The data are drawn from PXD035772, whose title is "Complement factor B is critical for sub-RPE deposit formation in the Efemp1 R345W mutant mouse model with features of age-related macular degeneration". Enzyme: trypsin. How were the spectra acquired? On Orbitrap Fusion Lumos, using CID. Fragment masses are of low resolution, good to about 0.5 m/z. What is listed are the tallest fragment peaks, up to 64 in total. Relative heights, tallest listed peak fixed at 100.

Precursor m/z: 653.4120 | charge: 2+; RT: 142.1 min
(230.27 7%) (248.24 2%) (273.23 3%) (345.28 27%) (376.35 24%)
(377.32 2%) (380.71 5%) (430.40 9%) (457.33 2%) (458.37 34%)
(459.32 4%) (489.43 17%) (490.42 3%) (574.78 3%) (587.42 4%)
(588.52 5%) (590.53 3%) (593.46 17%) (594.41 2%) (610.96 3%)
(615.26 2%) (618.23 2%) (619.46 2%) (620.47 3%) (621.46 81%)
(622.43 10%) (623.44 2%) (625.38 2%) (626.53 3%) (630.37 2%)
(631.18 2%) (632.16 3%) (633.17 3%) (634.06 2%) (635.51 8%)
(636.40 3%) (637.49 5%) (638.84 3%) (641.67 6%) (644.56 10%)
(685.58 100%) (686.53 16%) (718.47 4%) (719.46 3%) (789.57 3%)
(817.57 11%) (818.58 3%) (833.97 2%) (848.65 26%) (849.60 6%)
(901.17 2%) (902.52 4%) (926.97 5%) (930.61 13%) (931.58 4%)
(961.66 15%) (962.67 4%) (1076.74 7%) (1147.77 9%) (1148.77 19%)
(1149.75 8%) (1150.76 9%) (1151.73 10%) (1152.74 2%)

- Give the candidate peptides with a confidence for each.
  (+229.16)-DLYPVIK(+229.16)
Posterior probability: 99%

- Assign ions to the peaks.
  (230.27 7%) [none] (248.24 2%) [none] (273.23 3%) [none] (345.28 27%) [b1] (376.35 24%) [y1]
(377.32 2%) [y1 13C] (380.71 5%) [none] (430.40 9%) [a2] (457.33 2%) [none] (458.37 34%) [b2]
(459.32 4%) [b2 13C] (489.43 17%) [y2] (490.42 3%) [y2 13C] (574.78 3%) [none] (587.42 4%) [none]
(588.52 5%) [y3] (590.53 3%) [none] (593.46 17%) [a3] (594.41 2%) [none] (610.96 3%) [none]
(615.26 2%) [none] (618.23 2%) [none] (619.46 2%) [none] (620.47 3%) [none] (621.46 81%) [b3]
(622.43 10%) [b3 13C] (623.44 2%) [none] (625.38 2%) [none] (626.53 3%) [none] (630.37 2%) [none]
(631.18 2%) [none] (632.16 3%) [none] (633.17 3%) [none] (634.06 2%) [none] (635.51 8%) [none]
(636.40 3%) [none] (637.49 5%) [none] (638.84 3%) [none] (641.67 6%) [none] (644.56 10%) [precursor-H2O^2+]
(685.58 100%) [y4] (686.53 16%) [y4 13C] (718.47 4%) [b4] (719.46 3%) [none] (789.57 3%) [a5]
(817.57 11%) [b5] (818.58 3%) [b5 13C] (833.97 2%) [none] (848.65 26%) [y5] (849.60 6%) [y5 13C]
(901.17 2%) [none] (902.52 4%) [none] (926.97 5%) [none] (930.61 13%) [b6] (931.58 4%) [b6 13C]
(961.66 15%) [y6] (962.67 4%) [y6 13C] (1076.74 7%) [none] (1147.77 9%) [none] (1148.77 19%) [none]
(1149.75 8%) [none] (1150.76 9%) [none] (1151.73 10%) [none] (1152.74 2%) [none]

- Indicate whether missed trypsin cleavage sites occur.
  None present.